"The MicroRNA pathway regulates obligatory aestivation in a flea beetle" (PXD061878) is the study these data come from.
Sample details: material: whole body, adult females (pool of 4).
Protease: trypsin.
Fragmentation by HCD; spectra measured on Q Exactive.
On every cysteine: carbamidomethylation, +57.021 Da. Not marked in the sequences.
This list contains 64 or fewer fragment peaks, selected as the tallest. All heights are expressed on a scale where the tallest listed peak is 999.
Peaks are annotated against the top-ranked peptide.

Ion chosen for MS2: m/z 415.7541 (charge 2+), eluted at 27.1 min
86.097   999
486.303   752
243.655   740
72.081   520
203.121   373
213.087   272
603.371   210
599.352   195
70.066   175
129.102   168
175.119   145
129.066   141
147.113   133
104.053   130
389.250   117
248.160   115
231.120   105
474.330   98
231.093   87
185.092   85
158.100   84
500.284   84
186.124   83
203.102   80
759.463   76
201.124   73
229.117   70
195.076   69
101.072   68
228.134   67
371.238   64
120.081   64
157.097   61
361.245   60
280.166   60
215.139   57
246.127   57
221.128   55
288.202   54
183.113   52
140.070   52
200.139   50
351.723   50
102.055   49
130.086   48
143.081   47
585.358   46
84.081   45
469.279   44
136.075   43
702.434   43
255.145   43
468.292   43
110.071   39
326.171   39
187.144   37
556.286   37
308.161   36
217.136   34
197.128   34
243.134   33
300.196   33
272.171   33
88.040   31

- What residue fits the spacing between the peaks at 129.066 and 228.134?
  It works out to 99.068, which fits valine (V) (residue mass 99.068).

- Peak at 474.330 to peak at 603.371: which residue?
  They sit 129.041 apart, and that matches glutamate (E) (residue mass 129.043).

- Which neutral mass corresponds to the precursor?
  From (m/z − 1.00728) × 2 we get 829.494 Da.

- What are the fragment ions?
  72.081 -> V immonium, 84.081 -> K-NH3 immonium, 86.097 -> L/I immonium, 101.072 -> a(2), 102.055 -> E immonium, 129.066 -> b(2), 129.102 -> y(1)-H2O, 130.086 -> y(1)-NH3, 147.113 -> y(1), 200.139 -> a(3), 228.134 -> b(3), 248.160 -> y(2), 351.723 -> y(6)++, 361.245 -> y(3), 474.330 -> y(4), 585.358 -> y(5)-H2O, 603.371 -> y(5), 702.434 -> y(6), 759.463 -> y(7)

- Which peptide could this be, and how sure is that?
  1. AGVELLTK [very strong, 99%]

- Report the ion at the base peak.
  Assignment for m/z 86.097: L/I immonium, i.e. the immonium ion of leucine or isoleucine.

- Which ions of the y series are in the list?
  y1, y2, y3, y4, y5, y6 and y7.

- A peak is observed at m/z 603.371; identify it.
  mz=603.371; ion=y(5); description=the last 5 residues (ELLTK), charge 1+